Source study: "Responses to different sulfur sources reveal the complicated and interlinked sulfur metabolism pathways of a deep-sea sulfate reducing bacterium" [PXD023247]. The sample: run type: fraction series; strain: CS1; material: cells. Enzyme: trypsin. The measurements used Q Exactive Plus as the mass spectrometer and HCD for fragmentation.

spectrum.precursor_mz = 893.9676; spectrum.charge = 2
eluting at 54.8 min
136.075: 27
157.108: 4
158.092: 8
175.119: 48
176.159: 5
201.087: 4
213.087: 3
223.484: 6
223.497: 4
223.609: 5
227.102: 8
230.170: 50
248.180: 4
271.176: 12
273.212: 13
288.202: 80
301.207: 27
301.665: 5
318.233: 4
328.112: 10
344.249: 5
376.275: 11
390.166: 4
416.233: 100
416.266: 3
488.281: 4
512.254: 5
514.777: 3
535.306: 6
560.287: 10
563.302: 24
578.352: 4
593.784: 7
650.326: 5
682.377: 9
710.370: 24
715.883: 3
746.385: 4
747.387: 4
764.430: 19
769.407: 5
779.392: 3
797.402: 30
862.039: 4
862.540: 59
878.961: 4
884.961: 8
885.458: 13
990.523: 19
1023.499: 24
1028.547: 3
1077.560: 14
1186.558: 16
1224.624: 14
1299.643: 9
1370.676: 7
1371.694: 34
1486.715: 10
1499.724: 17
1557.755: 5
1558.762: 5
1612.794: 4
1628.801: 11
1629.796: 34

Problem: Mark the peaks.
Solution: 175.119 -> y1+, 288.202 -> y2+, 488.281 -> y4+, 764.430 -> y6+, 990.523 -> y8+, 1077.560 -> y9+, 1224.624 -> y10+, 1371.694 -> y11+, 1486.715 -> y12+, 301.207 -> b1+, 416.233 -> b2+, 563.302 -> b3+, 710.370 -> b4+, 797.402 -> b5+, 1023.499 -> b7+, 1186.558 -> b8+, 1299.643 -> b9+, 1370.676 -> b10+, 1499.724 -> b11+, 1612.794 -> b12+, 157.108 -> y1-H2O+, 158.092 -> y1-NH3+, 271.176 -> y2-NH3+, 779.392 -> b5-H2O+, 273.212 -> a1+, 535.306 -> a3+, 682.377 -> a4+, 769.407 -> a5+, 884.961 -> precursor-H2O++, 885.458 -> precursor-NH3++, 201.087 -> int. AE, 227.102 -> int. PE, 390.166 -> int. PEY, 136.075 -> imm Y, 230.170 -> tag ion

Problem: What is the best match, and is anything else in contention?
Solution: [+229.1629]-ADFFSPEYLAELR
P(correct): 0.99
Close rivals: none found

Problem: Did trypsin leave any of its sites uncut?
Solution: None present.

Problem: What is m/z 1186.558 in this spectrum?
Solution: Assignment for m/z 1186.558: b8+, i.e. the first 8 residues (ADFFSPEY), charge 1+.

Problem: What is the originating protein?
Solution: AarF/ABC1/UbiB kinase family protein (DQK91_20570, A0A6P1ZCA6), residues 84 to 96.

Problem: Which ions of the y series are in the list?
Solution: y1, y2, y4, y6, y8, y9, y10, y11 and y12.